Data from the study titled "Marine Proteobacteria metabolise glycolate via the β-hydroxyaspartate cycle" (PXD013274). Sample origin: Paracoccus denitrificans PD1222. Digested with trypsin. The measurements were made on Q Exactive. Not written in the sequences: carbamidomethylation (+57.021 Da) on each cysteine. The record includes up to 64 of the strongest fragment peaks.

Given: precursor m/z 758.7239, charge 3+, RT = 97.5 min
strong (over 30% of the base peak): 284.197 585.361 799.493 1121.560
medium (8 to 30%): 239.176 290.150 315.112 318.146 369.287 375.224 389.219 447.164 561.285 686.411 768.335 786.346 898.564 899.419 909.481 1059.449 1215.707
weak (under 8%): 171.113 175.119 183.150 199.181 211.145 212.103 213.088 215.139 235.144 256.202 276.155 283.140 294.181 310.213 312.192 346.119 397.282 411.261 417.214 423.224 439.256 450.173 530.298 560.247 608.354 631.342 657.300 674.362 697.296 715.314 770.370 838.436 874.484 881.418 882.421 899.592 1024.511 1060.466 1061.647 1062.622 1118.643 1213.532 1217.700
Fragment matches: 276.155 y2 | 310.213 internal PIV | 312.192 a3 | 315.112 internal CPG | 318.146 internal PGY | 346.119 internal CNA | 375.224 y3 | 411.261 internal VLTP | 417.214 internal PGYV | 423.224 b4-H2O | 439.256 internal PIVE | 447.164 internal TCNA | 530.298 internal PGYVL | 585.361 y5 | 608.354 y11++ | 631.342 internal PGYVLT | 657.300 internal PITCNA | 686.411 y6 | 697.296 b6-H2O | 715.314 b6 | 768.335 b7-H2O | 786.346 b7 | 799.493 y7 | 881.418 b8-H2O | 898.564 y8 | 899.419 b8 | 1059.449 b9 | 1118.643 y10 | 1213.532 b11 | 1215.707 y11
Candidates:
1. EPITCNAICPGYVLTPIVEK (confident, 99%)
Precursor error: +2.8 ppm
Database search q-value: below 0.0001
Observed mass: 2273.150 Da
Order not shown by the fragments: E1-N6, P16-I17, E19-K20